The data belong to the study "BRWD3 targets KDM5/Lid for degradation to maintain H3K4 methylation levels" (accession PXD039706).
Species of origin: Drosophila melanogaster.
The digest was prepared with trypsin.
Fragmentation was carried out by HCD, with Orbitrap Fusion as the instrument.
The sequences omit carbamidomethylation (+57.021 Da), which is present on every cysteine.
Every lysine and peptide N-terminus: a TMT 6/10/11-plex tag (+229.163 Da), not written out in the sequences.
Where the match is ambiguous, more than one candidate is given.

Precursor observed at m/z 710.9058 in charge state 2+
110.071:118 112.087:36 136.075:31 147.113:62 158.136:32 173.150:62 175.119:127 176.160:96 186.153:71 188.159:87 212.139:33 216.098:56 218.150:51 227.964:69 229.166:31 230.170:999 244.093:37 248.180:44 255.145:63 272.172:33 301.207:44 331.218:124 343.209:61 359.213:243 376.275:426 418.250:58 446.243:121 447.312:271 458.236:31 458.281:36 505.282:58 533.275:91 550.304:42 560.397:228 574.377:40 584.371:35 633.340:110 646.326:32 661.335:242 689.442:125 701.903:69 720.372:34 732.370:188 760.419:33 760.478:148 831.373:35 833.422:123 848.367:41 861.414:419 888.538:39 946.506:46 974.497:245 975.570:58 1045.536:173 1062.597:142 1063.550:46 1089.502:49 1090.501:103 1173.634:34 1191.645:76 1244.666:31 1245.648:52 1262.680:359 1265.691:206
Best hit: ESSQAELAK - 99%
Modifications: only the fixed ones; Mass error: -0.3 ppm; Bonds covered: 8 of 8; Protein: Nuclear pore complex protein Nup153 (Nup153, Q9VXE6); Residues: 9-17; Protein's organism: Drosophila melanogaster; Neutral mass: 1419.797 Da; Order taken from the database: none
Peak labels: [(216.098, "int SQ"), (230.170, "cleaved tag"), (331.218, "a(1)"), (359.213, "b(1)"), (376.275, "y(1)"), (418.250, "a(2)"), (446.243, "b(2)"), (447.312, "y(2)"), (505.282, "a(3)"), (533.275, "b(3)"), (560.397, "y(3)"), (633.340, "a(4)"), (661.335, "b(4)"), (689.442, "y(4)"), (701.903, "prec-H2O²⁺"), (732.370, "b(5)"), (760.478, "y(5)"), (833.422, "a(6)"), (861.414, "b(6)"), (888.538, "y(6)"), (946.506, "a(7)"), (974.497, "b(7)"), (975.570, "y(7)"), (1045.536, "b(8)"), (1062.597, "y(8)")]